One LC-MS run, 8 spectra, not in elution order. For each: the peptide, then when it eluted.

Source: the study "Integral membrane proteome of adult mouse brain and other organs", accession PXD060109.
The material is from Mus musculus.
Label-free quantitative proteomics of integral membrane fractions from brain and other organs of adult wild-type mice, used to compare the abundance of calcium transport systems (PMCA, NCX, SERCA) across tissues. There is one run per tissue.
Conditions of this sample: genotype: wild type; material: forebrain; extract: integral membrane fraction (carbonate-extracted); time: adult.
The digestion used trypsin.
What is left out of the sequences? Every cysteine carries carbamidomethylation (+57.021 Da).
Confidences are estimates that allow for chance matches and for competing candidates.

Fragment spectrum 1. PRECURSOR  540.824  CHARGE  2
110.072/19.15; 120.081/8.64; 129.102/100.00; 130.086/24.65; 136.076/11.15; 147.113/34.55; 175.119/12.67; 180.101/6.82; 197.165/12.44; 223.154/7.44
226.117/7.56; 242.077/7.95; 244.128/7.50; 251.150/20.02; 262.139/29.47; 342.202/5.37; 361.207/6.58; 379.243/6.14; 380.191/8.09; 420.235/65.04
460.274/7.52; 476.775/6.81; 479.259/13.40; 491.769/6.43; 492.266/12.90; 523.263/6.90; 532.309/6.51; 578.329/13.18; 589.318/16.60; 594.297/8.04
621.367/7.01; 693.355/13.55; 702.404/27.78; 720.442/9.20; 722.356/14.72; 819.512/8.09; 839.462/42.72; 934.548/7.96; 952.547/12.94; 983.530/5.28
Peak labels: y_1-H2O+ (129.102), y_7++ (420.235), y_7+ (839.462), y_1+ (147.113), y_2+ (262.139), y_6+ (702.404), y_1-NH3+ (130.086), int. IH (251.150), imm. H (110.072), y_5+ (589.318), int. HLEV (479.259), y_8+ (952.547), b_6+ (720.442), b_7+ (819.512), int. HLE (380.191), b_8+ (934.548), y_4+ (460.274), y_2-H2O+ (244.128), int. IH-CO (223.154), b_5+ (621.367), y_8++ (476.775), y_3+ (361.207), precursor-NH3++ (532.309), b_3+ (379.243), int. LEV (342.202)
Proposed peptides:
1. KIHLEVVDK: 99%
RT (min): 47.9

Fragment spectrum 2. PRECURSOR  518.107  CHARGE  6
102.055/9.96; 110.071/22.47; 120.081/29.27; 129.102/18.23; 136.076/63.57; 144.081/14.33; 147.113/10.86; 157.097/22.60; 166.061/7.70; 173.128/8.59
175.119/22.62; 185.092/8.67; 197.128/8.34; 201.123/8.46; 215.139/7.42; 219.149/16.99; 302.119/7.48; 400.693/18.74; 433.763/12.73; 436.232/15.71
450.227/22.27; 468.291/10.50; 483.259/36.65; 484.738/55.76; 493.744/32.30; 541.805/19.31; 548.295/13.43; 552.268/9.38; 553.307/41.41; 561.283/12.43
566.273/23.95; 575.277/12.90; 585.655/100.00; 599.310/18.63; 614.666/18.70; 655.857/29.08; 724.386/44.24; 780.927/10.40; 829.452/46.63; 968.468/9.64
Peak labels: y_15+++ (585.655), imm. Y (136.076), b_10-H2O++ (484.738), y_14++ (829.452), y_12++ (724.386), y_14+++ (553.307), y_12+++ (483.259), b_10++ (493.744), y_11++ (655.857), b_11-H2O++ (566.273), y_1+ (175.119), int. SP-CO (157.097), imm. H (110.071), b_9++ (450.227), y_9++ (541.805), b_8++ (400.693), y_16+++ (614.666), y_10++ (599.310), b_11++ (575.277), y_7++ (433.763), y_4+ (468.291), y_13++ (780.927), imm. E (102.055), b_10-H2O+ (968.468), int. SP (185.092), int. IS-CO (173.128), int. IS (201.123), int. PV (197.128)
Proposed peptides:
1. SGPVHHGQVSYISPPIHLDSELERPPVR: 99%
RT (min): 90.0

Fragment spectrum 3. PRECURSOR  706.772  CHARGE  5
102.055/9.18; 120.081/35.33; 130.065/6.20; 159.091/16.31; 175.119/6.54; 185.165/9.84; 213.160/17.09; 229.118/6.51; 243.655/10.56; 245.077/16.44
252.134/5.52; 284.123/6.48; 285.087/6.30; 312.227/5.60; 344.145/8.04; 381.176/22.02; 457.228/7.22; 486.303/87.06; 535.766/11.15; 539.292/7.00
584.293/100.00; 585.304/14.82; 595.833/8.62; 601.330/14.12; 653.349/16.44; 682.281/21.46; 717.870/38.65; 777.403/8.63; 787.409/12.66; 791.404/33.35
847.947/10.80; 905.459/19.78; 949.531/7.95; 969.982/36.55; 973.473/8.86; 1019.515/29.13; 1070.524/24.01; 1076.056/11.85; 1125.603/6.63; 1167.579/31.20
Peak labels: y_10++ (584.293), y_4+ (486.303), b_13++ (717.870), b_17++ (969.982), imm. F (120.081), b_14++ (791.404), y_10+ (1167.579), b_18++ (1019.515), y_9+ (1070.524), int. PPGE (381.176), int. PPGEWD (682.281), b_16++ (905.459), int. VI (213.160), int. DE (245.077), b_12++ (653.349), imm. W (159.091), y_5+ (601.330), y_6+ (787.409), b_19++ (1076.056), y_9++ (535.766), b_15++ (847.947), y_4++ (243.655), int. VI-CO (185.165), imm. E (102.055), y_8+ (973.473), b_11++ (595.833), int. DEV (344.145), int. LDEV (457.228), b_10++ (539.292), y_1+ (175.119), int. DL (229.118), int. PGE (284.123), int. VIV (312.227), int. PPG (252.134)
Proposed peptides:
1. AKDRHDLIAGIDEFLDEVIVLPPGEWDPTIR: 99%
RT (min): 143.7

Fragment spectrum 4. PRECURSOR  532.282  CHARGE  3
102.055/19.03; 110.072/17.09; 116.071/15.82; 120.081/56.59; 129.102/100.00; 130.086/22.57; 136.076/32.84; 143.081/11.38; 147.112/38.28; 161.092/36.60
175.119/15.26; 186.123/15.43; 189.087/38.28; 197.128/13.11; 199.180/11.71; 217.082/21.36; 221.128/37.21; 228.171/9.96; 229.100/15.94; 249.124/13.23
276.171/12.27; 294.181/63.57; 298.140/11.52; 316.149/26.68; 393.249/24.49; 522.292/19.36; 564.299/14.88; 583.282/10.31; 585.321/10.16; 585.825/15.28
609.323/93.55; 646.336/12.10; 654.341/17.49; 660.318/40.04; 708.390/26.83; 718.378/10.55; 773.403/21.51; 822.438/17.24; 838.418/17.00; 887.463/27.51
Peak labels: y_1-H2O+ (129.102), y_5+ (609.323), y_2+ (294.181), imm. F (120.081), b_6+ (660.318), y_1+ (147.112), b_2+ (189.087), a_2+ (161.092), y_6+ (708.390), int. VSE (316.149), y_3+ (393.249), y_1-NH3+ (130.086), b_7+ (773.403), int. SE (217.082), y_4+ (522.292), imm. E (102.055), y_11++ (654.341), y_7+ (822.438), y_3++ (197.128), y_2-H2O+ (276.171), int. VSE-H2O (298.140), int. VK (228.171)
Proposed peptides:
1. TSVKEDLNVSEVFK: 99%
RT (min): 89.7

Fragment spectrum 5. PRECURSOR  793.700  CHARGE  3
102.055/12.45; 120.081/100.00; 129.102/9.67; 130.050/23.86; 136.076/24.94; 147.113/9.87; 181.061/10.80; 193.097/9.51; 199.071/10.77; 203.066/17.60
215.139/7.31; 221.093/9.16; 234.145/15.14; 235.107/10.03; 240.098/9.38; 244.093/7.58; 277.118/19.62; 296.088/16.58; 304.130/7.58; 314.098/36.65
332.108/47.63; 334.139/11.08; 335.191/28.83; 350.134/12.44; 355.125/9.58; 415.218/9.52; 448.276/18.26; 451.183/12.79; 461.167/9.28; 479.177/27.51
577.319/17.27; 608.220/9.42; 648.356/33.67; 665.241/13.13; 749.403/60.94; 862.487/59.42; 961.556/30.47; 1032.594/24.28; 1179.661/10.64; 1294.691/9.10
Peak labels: imm. F (120.081), y_7+ (749.403), y_8+ (862.487), b_3+ (332.108), b_3-H2O+ (314.098), y_6+ (648.356), y_9+ (961.556), y_3+ (335.191), b_4+ (479.177), imm. Y (136.076), y_10+ (1032.594), b_1+ (130.050), int. FE (277.118), y_4+ (448.276), int. SD (203.066), y_5+ (577.319), y_2+ (234.145), b_6+ (665.241), a_4+ (451.183), a_1+ (102.055), int. SDF (350.134), int. FEG (334.139), b_2-H2O+ (199.071), y_11+ (1179.661), y_1+ (147.113), y_1-H2O+ (129.102), int. LTAE (415.218), int. GY-CO (193.097), b_5+ (608.220), b_4-H2O+ (461.167), int. GY (221.093), y_12+ (1294.691), int. QD (244.093), int. LT (215.139)
Proposed peptides:
1. [+42.0106]-SSDFEGYEQDFAVLTAEITSK: 99%
RT (min): 144.4

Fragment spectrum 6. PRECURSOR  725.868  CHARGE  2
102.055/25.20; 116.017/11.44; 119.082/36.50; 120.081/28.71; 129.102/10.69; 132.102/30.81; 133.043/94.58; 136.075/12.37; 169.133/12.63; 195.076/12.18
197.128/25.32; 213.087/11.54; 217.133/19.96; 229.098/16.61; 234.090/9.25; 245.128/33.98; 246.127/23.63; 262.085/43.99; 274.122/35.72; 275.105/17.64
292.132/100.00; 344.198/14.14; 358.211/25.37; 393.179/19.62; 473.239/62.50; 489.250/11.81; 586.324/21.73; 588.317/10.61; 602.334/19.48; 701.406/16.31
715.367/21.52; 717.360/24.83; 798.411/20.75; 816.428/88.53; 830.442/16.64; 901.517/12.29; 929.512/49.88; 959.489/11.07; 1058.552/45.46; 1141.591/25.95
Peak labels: y_2+ (292.132), imm. C(cam) (133.043), b_7+ (816.428), int. PFLD (473.239), b_8+ (929.512), b_9+ (1058.552), int. TC (262.085), y_2-H2O+ (274.122), int. PF (245.128), y_1+ (132.102), imm. F (120.081), b_10-H2O+ (1141.591), int. PFL (358.211), b_2+ (197.128), imm. E (102.055), precursor-NH3++ (717.360), int. PFLDI (586.324), int. PFLDIE (715.367), b_7-H2O+ (798.411), int. PF-CO (217.133), y_3+ (393.179), int. PFPFL (602.334), b_6+ (701.406), b_3+ (344.198), a_2+ (169.133), a_8+ (901.517), int. PFPF (489.250), b_5+ (588.317), int. TC-CO (234.090)
Proposed peptides:
1. VPFPFLDIETCI: 99%
RT (min): 142.9

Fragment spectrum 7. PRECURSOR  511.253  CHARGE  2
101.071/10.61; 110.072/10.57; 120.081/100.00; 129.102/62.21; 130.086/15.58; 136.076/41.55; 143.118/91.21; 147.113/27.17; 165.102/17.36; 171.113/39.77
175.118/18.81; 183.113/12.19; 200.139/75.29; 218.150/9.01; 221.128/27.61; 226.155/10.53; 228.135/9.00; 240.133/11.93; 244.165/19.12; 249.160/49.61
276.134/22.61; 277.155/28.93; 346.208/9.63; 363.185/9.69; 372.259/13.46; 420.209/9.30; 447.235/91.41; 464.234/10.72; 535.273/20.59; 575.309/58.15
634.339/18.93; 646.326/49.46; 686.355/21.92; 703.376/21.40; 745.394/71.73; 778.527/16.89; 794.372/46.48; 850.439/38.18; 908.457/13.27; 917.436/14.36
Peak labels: a_2+ (200.139), y_1-H2O+ (129.102), y_7+ (794.372), y_1+ (147.113), y_5+ (535.273), y_6+ (634.339), y_1-NH3+ (130.086), y_4+ (464.234), y_3+ (363.185), b_2+ (228.135)
Proposed peptides:
1. NICVATSEK: 99%
RT (min): 36.8

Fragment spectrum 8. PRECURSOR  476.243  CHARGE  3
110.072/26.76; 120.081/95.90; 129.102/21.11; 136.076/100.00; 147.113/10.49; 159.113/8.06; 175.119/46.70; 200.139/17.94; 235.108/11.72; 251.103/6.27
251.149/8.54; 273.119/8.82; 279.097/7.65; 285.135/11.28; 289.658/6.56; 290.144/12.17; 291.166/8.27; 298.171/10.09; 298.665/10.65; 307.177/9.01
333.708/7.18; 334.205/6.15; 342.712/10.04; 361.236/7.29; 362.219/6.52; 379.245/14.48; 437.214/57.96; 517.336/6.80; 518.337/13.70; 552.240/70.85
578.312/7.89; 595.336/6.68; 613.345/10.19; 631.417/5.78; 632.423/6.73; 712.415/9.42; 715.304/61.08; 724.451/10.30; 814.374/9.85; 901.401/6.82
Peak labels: imm. Y (136.076), imm. F (120.081), y_4+ (552.240), y_5+ (715.304), y_3+ (437.214), y_1+ (175.119), imm. H (110.072), b_3+ (379.245), y_2+ (290.144), int. FS (235.108), int. HF (285.135), b_5-NH3++ (298.665), b_5+ (613.345), b_5-H2O++ (298.171), y_6+ (814.374), b_6+ (712.415), b_5++ (307.177), y_2-NH3+ (273.119), int. LH (251.149), int. YD (279.097), b_3-H2O+ (361.236), y_7+ (901.401), b_5-H2O+ (595.336), b_3-NH3+ (362.219), int. YD-CO (251.103)
Proposed peptides:
1. KLHFSVYDFDR: 99%
RT (min): 88.7